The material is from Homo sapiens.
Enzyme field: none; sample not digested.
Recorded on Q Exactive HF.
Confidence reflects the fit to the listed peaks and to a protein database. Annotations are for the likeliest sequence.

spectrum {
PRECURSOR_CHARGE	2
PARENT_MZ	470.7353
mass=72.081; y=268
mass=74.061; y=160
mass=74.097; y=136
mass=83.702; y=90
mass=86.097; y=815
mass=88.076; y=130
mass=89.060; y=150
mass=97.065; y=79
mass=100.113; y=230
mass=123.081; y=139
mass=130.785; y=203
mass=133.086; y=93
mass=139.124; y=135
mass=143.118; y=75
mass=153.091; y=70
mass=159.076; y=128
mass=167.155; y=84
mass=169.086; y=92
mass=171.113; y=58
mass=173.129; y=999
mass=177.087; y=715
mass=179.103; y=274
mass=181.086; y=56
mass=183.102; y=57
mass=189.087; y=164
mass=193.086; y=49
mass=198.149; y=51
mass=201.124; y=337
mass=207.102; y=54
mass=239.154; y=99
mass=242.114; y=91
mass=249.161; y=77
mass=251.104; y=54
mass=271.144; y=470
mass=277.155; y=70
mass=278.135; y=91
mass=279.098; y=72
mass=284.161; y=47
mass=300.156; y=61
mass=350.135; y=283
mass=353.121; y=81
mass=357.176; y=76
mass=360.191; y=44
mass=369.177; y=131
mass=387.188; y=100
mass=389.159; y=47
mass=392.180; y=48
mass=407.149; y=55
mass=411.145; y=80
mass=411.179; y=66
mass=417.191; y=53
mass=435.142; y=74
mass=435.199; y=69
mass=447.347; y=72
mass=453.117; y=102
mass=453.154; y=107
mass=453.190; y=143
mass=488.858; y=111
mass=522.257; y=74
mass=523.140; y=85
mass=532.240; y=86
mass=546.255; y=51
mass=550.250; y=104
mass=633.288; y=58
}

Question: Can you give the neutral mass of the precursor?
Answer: It is 939.456 Da, since (m/z − 1.00728) × 2 gives that value.

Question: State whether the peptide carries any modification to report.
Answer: Nope.

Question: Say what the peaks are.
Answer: y2 at 177.087, y3 at 278.135, b2 at 201.124, b4 at 387.188, b5 at 550.250, y2-H2O at 159.076, b4-H2O at 369.177, b5-H2O at 532.240, a2 at 173.129, a5 at 522.257, internal-LAD at 300.156, internal-ADY at 350.135, internal-DYL at 392.180, imm T at 74.061, imm L/I at 86.097

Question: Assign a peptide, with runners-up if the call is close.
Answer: SLADYLTSA
Posterior probability: 99%

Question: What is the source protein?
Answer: Ferroportin (SLC40A1, Q9NP59), residues 16 to 24.